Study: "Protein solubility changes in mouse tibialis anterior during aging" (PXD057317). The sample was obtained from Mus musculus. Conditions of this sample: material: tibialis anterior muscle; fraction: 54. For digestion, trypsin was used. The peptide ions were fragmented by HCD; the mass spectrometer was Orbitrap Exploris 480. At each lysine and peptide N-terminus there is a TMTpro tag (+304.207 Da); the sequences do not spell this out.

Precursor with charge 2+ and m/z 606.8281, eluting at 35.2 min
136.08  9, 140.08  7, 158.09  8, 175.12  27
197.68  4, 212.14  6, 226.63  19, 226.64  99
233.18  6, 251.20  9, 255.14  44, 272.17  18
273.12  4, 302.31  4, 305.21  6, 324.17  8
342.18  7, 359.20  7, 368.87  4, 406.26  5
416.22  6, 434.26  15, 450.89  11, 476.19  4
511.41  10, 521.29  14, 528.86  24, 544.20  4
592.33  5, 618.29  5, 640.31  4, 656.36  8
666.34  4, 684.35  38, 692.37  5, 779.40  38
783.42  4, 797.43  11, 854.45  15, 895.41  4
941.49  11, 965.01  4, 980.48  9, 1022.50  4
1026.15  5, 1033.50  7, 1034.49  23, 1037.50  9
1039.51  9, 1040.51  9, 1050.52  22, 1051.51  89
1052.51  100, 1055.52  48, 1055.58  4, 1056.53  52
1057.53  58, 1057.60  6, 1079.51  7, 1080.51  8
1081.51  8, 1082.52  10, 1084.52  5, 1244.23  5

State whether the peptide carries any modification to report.
No.

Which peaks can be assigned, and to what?
y1+ +R (175.12) | y2+ +P (272.17) | y3+ +S (359.20) | y4+ +G (416.22) | y6+ +YI (692.37) | y7+ +S (779.40) | b1+ +E (434.26) | b2+ +S (521.29) | b3+ +Y (684.35) | b4+ +I (797.43) | b5+ +G (854.45) | b6+ +S (941.49) | y1-NH3+ (158.09) | y2-NH3+ (255.14) | y3-NH3+ (342.18) | b3-H2O+ (666.34) | a1+ (406.26) | a3+ (656.36) | imm. Y (136.08) | whole tag (305.21)

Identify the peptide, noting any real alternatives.
#1 ESYIGSPR, probability 99%

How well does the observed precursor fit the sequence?
-4.5 ppm, based on a calculated m/z of 606.8308.

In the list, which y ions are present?
y1, y2, y3, y4, y6 and y7.

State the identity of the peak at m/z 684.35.
For m/z 684.35, the assignment is b3+: the first 3 residues (ESY), charge 1+.

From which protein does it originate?
SUN domain-containing protein 2 (Sun2, Q8BJS4), residues 78 to 85; it is shared, with other genes numbering 1.